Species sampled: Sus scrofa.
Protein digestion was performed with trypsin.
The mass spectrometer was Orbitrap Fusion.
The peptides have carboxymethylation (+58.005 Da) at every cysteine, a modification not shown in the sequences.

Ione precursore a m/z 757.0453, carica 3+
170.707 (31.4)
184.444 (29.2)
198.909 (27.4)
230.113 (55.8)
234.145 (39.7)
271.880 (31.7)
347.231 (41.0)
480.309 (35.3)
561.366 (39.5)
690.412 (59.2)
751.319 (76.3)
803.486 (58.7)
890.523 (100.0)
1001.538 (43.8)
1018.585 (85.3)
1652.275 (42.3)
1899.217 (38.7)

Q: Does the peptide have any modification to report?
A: Negative.

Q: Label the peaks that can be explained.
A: 230.113: b2, 234.145: y2, 347.231: y3, 561.366: y5, 690.412: y6, 751.319: b6, 803.486: y7, 890.523: y8, 1001.538: y9-NH3, 1018.585: y9

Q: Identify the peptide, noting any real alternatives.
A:
- TQMDQFMQQLQSLETLISK (prob. 99%)